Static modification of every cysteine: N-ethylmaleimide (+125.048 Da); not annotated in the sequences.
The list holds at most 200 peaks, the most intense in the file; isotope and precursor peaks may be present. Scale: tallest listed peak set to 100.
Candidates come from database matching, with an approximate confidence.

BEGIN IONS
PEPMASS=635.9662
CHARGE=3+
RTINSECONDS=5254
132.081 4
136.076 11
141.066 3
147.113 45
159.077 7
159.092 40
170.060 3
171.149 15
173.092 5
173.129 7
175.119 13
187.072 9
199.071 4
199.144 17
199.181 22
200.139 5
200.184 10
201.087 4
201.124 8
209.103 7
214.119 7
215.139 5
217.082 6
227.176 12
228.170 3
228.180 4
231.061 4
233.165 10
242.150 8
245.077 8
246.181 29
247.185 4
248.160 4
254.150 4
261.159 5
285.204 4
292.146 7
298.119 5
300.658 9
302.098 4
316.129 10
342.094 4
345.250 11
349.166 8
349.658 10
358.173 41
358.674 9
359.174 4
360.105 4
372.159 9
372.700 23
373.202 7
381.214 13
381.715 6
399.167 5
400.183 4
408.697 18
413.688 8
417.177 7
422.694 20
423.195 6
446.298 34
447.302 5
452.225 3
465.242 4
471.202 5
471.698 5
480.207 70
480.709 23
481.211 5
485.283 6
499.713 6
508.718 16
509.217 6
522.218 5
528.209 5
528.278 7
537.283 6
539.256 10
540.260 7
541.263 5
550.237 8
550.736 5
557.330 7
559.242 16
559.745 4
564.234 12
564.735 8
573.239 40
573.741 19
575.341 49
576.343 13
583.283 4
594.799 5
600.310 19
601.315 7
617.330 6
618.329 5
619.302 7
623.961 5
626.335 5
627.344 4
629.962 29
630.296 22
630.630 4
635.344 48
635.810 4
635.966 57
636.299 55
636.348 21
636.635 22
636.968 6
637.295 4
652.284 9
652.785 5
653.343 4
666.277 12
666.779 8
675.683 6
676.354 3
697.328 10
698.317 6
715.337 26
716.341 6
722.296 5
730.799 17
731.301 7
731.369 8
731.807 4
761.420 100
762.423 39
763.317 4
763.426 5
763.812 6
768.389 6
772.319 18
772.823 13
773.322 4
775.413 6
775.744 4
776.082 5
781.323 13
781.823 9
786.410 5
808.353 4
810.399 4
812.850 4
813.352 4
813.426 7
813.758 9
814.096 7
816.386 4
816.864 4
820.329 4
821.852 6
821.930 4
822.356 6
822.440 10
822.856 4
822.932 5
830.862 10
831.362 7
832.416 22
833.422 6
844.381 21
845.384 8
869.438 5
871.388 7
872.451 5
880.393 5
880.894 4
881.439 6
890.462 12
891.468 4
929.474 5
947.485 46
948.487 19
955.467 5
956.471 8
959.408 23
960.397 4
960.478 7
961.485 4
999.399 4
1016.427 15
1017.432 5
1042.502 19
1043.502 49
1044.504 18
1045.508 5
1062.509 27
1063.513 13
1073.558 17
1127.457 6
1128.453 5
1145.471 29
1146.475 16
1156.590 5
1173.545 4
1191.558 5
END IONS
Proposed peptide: KRAEDDEDGEWETVVK
P(correct): 99%
Chemical formula: C80H124N22O32
Monoisotopic mass: 1904.8752 Da
Explained intensity: 70%
Bonds covered: 13 of 15
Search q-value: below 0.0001
From protein: Eukaryotic translation initiation factor 3 subunit C (eIF3c, A1ZAX1)
Position in protein: 272-287
Species: Drosophila melanogaster
Labelled peaks: 761.420 y6; 480.207 b8(2+); 635.966 precursor(3+); 636.299 precursor(3+) isotope; 575.341 y5; 947.485 y8; 147.113 y1; 358.173 b6(2+); 573.239 b10(2+); 159.092 imm(W); 762.423 y6 isotope; 446.298 y4; 246.181 y2; 1145.471 b10; 629.962 precursor-H2O(3+); 1062.509 y9; 715.337 b6; 480.709 b8(2+) isotope; 959.408 b8; 372.700 y6-NH3(2+); 636.635 precursor(3+) 2nd isotope; 630.296 precursor-H2O(3+) isotope; 844.381 b7; 422.694 b7(2+); 948.487 y8 isotope; 573.741 b10(2+) isotope; 600.310 b5; 772.319 b13-H2O(2+); 730.799 b12(2+); 199.144 int(VV); 1146.475 b10 isotope; 508.718 b9(2+); 171.149 int(VV-CO); 1016.427 b9; 1063.513 y9 isotope; 772.823 b13-H2O(2+) isotope; 381.214 y6(2+); 576.343 y5 isotope; 781.323 b13(2+); 890.462 y7; 666.277 b11(2+); 564.234 b10-H2O(2+); 345.250 y3; 830.862 b14(2+); 316.129 int(EW); 349.658 b6-NH3(2+); 697.328 b6-H2O; 781.823 b13(2+) isotope; 187.072 int(GE); 300.658 b5(2+); 358.674 b6(2+) isotope; 201.124 int(TV); 245.077 int(ED); 666.779 b11(2+) isotope; 845.384 b7 isotope; 413.688 b7-H2O(2+); 349.166 b6-H2O(2+); 564.735 b10-H2O(2+) isotope; 601.315 b5 isotope; 557.330 y5-H2O; 159.077 int(GE-CO); 417.177 int(WET); 731.301 b12(2+) isotope; 831.362 b14(2+) isotope; 292.146 b5-NH3(2+); 871.388 b15-H2O(2+); 373.202 y6-NH3(2+) isotope; 173.129 y3(2+); 499.713 b9-H2O(2+); 698.317 b6-NH3; 822.356 b14-H2O(2+) isotope; 821.852 b14-H2O(2+); 423.195 b7(2+) isotope; 509.217 b9(2+) isotope; 1127.457 b10-H2O; 716.341 b6 isotope; 636.968 precursor(3+) 3rd isotope; 485.283 b4; 381.715 y6(2+) isotope; 217.082 int(ED-CO); 880.393 b15(2+); 471.698 b8-NH3(2+); 1191.558 y10; 215.139 y4-NH3(2+); 447.302 y4 isotope; 173.092 int(AE-CO); 471.202 b8-H2O(2+); 872.451 y7-H2O; 298.119 int(EW-H2O); 1017.432 b9 isotope; 399.167 int(WET-H2O); 1128.453 b10-H2O isotope; 481.211 b8(2+) 2nd isotope; 763.426 y6 2nd isotope; 929.474 y8-H2O; 891.468 y7 isotope; 285.204 b2; 773.322 b13-H2O(2+) 2nd isotope; 302.098 int(EDG); 342.094 int(EDD-H2O); 1173.545 y10-H2O; 731.807 b12(2+) 2nd isotope; 465.242 y8-H2O(2+); 630.630 precursor-H2O(3+) 2nd isotope; 999.399 b9-NH3; 359.174 b6(2+) 2nd isotope; 822.856 b14-H2O(2+) 2nd isotope; 231.061 int(DD); 816.386 a7; 880.894 b15(2+) isotope; 201.087 int(AE); 583.283 b5-NH3; 247.185 y2 isotope; 360.105 int(EDD); 228.170 y2-H2O

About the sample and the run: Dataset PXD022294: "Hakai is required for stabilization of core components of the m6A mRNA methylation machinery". Species sampled: Drosophila melanogaster. The sample: strain: S2R+; material: cells; genotype: control knockdown (lacZ dsRNA). The digesting enzyme was trypsin. How were the spectra acquired? On Q Exactive Plus, using HCD.